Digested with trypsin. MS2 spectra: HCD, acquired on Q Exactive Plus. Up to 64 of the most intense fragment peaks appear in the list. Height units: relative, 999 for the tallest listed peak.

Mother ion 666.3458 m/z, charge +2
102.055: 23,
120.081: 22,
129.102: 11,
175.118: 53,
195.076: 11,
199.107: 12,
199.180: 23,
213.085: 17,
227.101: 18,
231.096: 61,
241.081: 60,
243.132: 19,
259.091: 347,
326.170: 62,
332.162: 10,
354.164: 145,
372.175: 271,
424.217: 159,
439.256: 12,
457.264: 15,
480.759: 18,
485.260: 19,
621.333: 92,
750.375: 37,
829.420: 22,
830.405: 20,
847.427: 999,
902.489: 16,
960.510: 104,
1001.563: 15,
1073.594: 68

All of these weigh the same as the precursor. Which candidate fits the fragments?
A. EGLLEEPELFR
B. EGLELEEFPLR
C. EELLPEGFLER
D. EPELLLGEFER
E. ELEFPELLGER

EELLPEGFLER (C).

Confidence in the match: near certain, 99%
Explained peaks: 102.055 = a1; 120.081 = Imm-F; 175.118 = y1; 199.107 = int(PE-CO); 227.101 = int(PE); 231.096 = a2; 241.081 = b2-H2O; 243.132 = int(EL); 259.091 = b2; 354.164 = b3-H2O; 372.175 = b3; 424.217 = y7++; 457.264 = a4; 480.759 = y8++; 485.260 = b4; 621.333 = y5; 750.375 = y6; 829.420 = y7-H2O; 830.405 = y7-NH3; 847.427 = y7; 960.510 = y8; 1073.594 = y9